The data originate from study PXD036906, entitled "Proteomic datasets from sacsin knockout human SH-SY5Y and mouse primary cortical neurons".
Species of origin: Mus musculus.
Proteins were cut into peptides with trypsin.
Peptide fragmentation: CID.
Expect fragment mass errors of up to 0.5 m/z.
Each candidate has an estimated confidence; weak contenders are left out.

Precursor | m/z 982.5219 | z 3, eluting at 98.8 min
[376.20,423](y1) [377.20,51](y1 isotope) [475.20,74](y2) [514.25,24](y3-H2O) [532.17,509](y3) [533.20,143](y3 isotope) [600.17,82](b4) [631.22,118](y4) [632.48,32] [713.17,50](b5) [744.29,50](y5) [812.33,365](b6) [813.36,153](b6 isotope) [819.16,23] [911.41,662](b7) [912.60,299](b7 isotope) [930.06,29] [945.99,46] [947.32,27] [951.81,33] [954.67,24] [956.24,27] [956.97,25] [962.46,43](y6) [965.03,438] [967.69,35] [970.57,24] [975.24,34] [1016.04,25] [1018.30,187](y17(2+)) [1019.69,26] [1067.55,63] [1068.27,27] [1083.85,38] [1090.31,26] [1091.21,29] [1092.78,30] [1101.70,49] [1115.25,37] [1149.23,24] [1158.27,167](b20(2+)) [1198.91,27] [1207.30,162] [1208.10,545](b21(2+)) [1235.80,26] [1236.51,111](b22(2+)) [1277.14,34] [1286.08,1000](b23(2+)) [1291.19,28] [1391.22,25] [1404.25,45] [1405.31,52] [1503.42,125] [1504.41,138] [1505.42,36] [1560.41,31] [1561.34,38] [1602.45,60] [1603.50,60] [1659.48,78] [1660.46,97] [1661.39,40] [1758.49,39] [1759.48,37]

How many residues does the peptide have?
24 residues in total.

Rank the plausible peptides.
{"[+229.1629]-GDVVLVVPSDSEADQDAGW[+31.9898]LVGVK[+229.1629]": "high"}

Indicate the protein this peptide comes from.
Amphiphysin (Amph, Q7TQF7), residues 637 to 660; number of other genes with the same peptide: 1.

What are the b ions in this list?
b4, b5, b6, b7, b20, b21, b22 and b23.

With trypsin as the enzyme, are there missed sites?
The peptide contains none.